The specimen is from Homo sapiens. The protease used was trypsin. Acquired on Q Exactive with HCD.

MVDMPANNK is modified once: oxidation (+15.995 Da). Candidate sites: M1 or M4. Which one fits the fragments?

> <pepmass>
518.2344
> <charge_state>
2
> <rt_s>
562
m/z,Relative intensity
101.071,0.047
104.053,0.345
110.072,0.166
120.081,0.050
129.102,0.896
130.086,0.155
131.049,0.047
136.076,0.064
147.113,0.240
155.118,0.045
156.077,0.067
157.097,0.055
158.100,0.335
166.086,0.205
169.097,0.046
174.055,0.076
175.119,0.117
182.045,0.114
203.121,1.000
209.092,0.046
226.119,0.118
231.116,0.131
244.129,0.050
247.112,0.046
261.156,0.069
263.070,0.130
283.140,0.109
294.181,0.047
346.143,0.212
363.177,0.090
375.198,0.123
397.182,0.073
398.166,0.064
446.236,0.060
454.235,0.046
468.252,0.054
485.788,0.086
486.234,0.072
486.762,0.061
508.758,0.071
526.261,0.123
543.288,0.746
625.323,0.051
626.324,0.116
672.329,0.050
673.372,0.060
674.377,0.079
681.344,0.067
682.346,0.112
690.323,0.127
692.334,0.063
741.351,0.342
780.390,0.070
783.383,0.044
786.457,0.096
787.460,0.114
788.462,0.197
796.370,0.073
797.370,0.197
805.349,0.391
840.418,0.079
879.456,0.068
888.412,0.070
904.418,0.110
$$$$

Modification at M4 explains b2 at 231.116, b3 at 346.143 and y7 at 805.349; modification at M1 does not. Site = M4; peptide = MVDM[Oxidation]PANNK.

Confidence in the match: high
Assignments: 147.11 [y1 +K], 261.16 [y2 +N], 375.20 [y3 +N], 446.24 [y4 +A], 543.29 [y5 +P], 690.32 [y6 +M[Oxidation]], 805.35 [y7 +D], 904.42 [y8 +V], 231.12 [b2 +MV], 346.14 [b3 +D], 129.10 [y1-H2O], 130.09 [y1-NH3], 244.13 [y2-NH3], 526.26 [y5-NH3], 626.32 [y6-CH4SO], 741.35 [y7-CH4SO], 840.42 [y8-CH4SO], 203.12 [a2], 486.23 [precursor-CH4SO++], 169.10 [PA internal], 263.07 [DM[Oxidation] internal], 283.14 [PAN internal], 397.18 [PANN internal], 104.05 [M immonium]